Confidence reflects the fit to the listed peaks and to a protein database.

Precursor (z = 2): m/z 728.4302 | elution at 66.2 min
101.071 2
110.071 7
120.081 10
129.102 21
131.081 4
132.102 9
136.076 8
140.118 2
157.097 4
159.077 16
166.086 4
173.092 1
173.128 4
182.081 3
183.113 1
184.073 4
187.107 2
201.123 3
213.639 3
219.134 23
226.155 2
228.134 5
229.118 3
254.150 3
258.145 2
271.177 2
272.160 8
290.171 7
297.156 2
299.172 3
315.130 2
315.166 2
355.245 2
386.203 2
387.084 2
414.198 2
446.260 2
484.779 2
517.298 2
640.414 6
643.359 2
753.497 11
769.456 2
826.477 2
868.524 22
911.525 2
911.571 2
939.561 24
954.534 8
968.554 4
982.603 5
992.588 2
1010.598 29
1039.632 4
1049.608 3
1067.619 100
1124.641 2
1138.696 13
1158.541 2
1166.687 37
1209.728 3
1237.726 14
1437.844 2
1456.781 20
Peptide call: VVRTALLDAAGVASL (prob. 99%)
Elemental formula: C64H114N18O20
Calculated mass: 1454.8457 Da
Share of listed intensity explained: 79%
Cleavages seen: 10 of 14
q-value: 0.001
Species: Homo sapiens
Observed mass: 1454.846 Da
Order not fixed by the main ion series: V1-R3, T4-L6
Fragment matches:
101.071 2 ?
110.071 7 ?
120.081 10 ?
129.102 21 internal GV-CO
131.081 4 internal AS-CO
132.102 9 y1+
136.076 8 ?
140.118 2 ?
157.097 4 internal GV
159.077 16 internal AS
166.086 4 ?
173.092 1 internal TA
173.128 4 ?
182.081 3 ?
183.113 1 ?
184.073 4 ?
187.107 2 ?
201.123 3 y2-H2O+
213.639 3 ?
219.134 23 y2+
226.155 2 ?
228.134 5 internal AGV
229.118 3 internal LD
254.150 3 ?
258.145 2 internal VAS
271.177 2 ?
272.160 8 y3-H2O+
290.171 7 y3+
297.156 2 ?
299.172 3 internal AAGV
315.130 2 internal DAAG
315.166 2 internal GVAS
355.245 2 b3+
386.203 2 ?
387.084 2 ?
414.198 2 ?
446.260 2 y5+
484.779 2 ?
517.298 2 y6+
640.414 6 b6+
643.359 2 ?
753.497 11 b7+
769.456 2 ?
826.477 2 ?
868.524 22 b8+
911.525 2 y10-H2O+
911.571 2 a9+
939.561 24 b9+
954.534 8 ?
968.554 4 ?
982.603 5 a10+
992.588 2 b10-H2O+
1010.598 29 b10+
1039.632 4 a11+
1049.608 3 b11-H2O+
1067.619 100 b11+
1124.641 2 ?
1138.696 13 a12+
1158.541 2 ?
1166.687 37 b12+
1209.728 3 a13+
1237.726 14 b13+
1437.844 2 ?
1456.781 20 ?

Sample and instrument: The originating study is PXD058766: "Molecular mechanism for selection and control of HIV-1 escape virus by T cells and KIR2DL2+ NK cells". Organisms in this study: Homo sapiens and Human immunodeficiency virus 1. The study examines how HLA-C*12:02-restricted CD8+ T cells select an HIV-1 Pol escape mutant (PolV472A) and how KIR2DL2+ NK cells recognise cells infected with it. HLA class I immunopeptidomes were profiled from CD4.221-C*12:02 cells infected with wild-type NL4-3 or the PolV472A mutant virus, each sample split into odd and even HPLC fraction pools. HLA class I-peptide complexes immunoprecipitated with W6/32 from infected cells, acid-eluted, RP-HPLC pre-fractionated into odd/even pools; nanoLC C18 60 min gradient, Q Exactive HF-X DDA, HCD. Recorded for this sample: strain: CD4.221-C*12:02; material: B lymphoblastoid cells; treatment: HIV-1 NL4-3 PolV472A infection; genotype: virus Pol V472A mutant; time: 3 days post infection; extract: HLA class I peptides (W6/32 immunoprecipitation); fraction: even fraction pool. Was there a digestion step? No, the peptides were measured without protease treatment.